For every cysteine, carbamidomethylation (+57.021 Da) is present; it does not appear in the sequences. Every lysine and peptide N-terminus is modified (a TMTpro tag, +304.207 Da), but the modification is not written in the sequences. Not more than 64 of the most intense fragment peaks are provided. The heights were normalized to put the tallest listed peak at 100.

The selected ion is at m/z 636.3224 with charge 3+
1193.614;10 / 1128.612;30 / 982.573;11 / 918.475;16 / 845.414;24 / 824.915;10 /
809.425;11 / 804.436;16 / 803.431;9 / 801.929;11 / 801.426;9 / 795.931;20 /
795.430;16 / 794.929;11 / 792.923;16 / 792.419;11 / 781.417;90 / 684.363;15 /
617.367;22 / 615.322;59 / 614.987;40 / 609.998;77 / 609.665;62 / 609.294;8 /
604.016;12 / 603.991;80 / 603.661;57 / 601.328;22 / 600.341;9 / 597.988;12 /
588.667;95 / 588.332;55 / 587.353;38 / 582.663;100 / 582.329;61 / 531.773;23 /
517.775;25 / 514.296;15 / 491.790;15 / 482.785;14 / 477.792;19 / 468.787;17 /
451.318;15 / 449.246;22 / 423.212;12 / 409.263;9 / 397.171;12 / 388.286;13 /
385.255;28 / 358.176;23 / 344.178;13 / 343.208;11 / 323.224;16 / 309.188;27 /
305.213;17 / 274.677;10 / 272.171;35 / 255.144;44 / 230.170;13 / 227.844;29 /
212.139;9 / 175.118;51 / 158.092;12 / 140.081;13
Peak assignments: 175.118: y(1) +R | 272.171: y(2) +P | 385.255: y(3) +I | 514.296: y(4) +E | 601.328: y(5) +S | 845.414: y(7) +PM[Oxidation] | 423.212: y(7)++ | 274.677: b(2)++ +SR | 358.176: b(3)++ +S[Phospho] | 531.773: b(6)++ +PLH | 158.092: y(1)-NH3 | 255.144: y(2)-NH3 | 684.363: y(6)-CH4SO | 781.417: y(7)-CH4SO | 918.475: y(8)-CH4SO | 1128.612: y(10)-CH4SO | 617.367: b(3)-H3PO4 | 309.188: b(3)-H3PO4++ | 482.785: b(6)-H3PO4++ | 603.661: p-H3PO4+++ | 614.987: p-CH4SO+++ | 305.213: whole tag | 603.991: p-H3PO4+++ isotope | 615.322: p-CH4SO+++ isotope
Top hit: SRS[Phospho]PLHPM[Oxidation]SEIPR
Est. probability: 90%
Could also be: S[Phospho]RSPLHPM[Oxidation]SEIPR (prob. 5%)
PTMs: phosphorylation on S3 and oxidation on M8
Chemical formula: C72[13C]7H133N22[15N]2O26PS
Precursor mass error: -0.2 ppm
Measured neutral mass: 1905.945 Da
Residues the ladder does not order: S1-R2, P4-H6, P7-M8

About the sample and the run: Biological source: Homo sapiens. Conditions of this sample: method: TMTpro 18-plex, Orbitrap HCD MS2. The protein sample was treated with trypsin for digestion. Ions fragmented via HCD.